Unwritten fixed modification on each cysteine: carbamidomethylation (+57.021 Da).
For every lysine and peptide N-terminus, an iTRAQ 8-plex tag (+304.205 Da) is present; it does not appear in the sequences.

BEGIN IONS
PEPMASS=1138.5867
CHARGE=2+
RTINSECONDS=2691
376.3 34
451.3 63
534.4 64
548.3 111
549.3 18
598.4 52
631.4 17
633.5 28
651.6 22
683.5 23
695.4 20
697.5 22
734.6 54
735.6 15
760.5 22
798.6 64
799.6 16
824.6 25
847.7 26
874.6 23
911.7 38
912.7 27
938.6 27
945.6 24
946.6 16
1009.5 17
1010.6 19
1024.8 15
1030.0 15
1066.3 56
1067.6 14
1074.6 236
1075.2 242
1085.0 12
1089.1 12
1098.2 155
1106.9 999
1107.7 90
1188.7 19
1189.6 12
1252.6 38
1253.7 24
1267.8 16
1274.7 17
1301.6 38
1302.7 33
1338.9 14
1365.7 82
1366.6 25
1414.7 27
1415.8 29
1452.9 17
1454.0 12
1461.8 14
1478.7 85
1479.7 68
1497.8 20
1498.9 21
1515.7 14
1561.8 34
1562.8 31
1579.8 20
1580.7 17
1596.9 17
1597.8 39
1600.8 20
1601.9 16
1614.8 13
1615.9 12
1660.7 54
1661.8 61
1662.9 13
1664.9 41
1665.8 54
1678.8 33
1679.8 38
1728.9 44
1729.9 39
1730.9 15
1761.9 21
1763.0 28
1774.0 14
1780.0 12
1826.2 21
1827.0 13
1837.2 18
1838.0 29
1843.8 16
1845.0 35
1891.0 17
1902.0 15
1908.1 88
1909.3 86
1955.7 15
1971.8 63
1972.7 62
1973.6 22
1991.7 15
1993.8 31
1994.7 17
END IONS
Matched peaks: 451.3 (y1 +K) | 598.4 (y2 +M(ox)) | 697.5 (y3 +V) | 798.6 (y4 +T) | 911.7 (y5 +L) | 1728.9 (y12) | 376.3 (b1 +A) | 548.3 (b3 +GD) | 695.4 (b4 +M(ox)) | 938.6 (b6 +EN) | 1009.5 (b7 +A) | 1252.6 (b9 +EN) | 1365.7 (b10 +I) | 1478.7 (b11 +L) | 1579.8 (b12 +T) | 1678.8 (b13 +V) | 1561.8 (b12-H2O) | 1660.7 (b13-H2O) | 1661.8 (b13-NH3) | 549.3 (b3+i) | 799.6 (y4+i) | 912.7 (y5+i) | 1253.7 (b9+i) | 1366.6 (b10+i) | 1479.7 (b11+i) | 1580.7 (b12+i) | 1662.9 (b13-NH3+i) | 1679.8 (b13+i) | 1729.9 (y12+i)
Suggested sequence: AGDM(ox)ENAENILTVM(ox)K - 0.99
Molecular formula: C81[13C]14H162N24[15N]2O33S2
Precursor mass error: -2.7 ppm
Cleavages seen: 11 of 14
Order taken from the database: G2-D3, E5-N6, E8-N9

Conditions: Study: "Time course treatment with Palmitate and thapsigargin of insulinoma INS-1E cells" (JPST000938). organism=Rattus rattus. Experimental condition: material: INS-1E insulinoma cells; strain: INS-1E. Protein cleavage by trypsin. The mass spectrometer used was LTQ Orbitrap Velos, with CID as the fragmentation method. Fragment masses are of low resolution, good to about 0.5 m/z.